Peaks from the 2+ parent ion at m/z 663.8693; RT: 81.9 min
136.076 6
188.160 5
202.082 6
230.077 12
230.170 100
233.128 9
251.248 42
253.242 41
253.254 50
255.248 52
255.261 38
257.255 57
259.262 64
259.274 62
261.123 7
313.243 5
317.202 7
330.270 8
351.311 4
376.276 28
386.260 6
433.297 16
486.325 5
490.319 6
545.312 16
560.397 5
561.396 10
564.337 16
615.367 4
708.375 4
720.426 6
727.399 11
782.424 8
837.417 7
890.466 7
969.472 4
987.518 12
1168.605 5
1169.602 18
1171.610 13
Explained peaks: 376.276 is y1 | 490.319 is y2 | 782.424 is y4 | 317.202 is b1 | 545.312 is b3 | 708.375 is b4 | 837.417 is b5 | 136.076 is Imm-Y | 230.170 is whole tag
Top candidate: [TMT6plex]-SLDYENK[TMT6plex], probability 0.90
Calculated monoisotopic mass: 1325.7233 Da; Matched intensity: 23%; Protein match: Glycerol-3-phosphate dehydrogenase (MGAL_10B063927, A0A8B6FJG6); Location: 733-739; Neutral mass: 1325.724 Da

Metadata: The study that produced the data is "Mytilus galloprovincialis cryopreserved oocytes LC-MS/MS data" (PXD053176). The sample under study is from Mytilus galloprovincialis. Recorded for this sample: material: oocytes; multiplexed conditions: seawater control, DMSO 1.5 M, ethylene glycol 1.5 M, each cryoprotectant with flash freezing or monitored slow freezing; fraction: 3. Enzyme used for proteolysis: trypsin. MS instrument: LTQ Orbitrap Elite.